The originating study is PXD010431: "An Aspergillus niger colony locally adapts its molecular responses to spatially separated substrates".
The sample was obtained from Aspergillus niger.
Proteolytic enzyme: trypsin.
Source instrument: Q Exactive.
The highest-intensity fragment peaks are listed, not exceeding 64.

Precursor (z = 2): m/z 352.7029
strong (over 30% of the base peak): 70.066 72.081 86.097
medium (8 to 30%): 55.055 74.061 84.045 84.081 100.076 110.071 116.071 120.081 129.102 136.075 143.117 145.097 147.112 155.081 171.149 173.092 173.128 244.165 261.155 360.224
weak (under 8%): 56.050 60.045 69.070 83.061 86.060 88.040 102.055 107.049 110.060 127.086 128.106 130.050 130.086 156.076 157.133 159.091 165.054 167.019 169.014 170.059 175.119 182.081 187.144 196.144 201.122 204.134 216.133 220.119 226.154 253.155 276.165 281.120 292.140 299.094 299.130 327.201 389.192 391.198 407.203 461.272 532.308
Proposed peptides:
1) ATATVGGK, 99%
Modifications: none
Molecular formula: C29H53N9O11
Calculated mass: 703.3865 Da
Precursor error: +6.8 ppm
Explained intensity: 41%
Bond coverage: 6 of 7
Cleavage: one end was not made by the enzyme
Order not fixed by the main ion series: A1-T2
Interpreted peaks:
- 72.081: imm V
- 74.061: imm T
- 84.081: imm K-NH3
- 129.102: y_1-H2O
- 130.086: y_1-NH3
- 145.097: a_2
- 147.112: y_1
- 155.081: b_2-H2O
- 173.092: b_2
- 204.134: y_2
- 216.133: a_3
- 261.155: y_3
- 360.224: y_4
- 461.272: y_5
- 532.308: y_6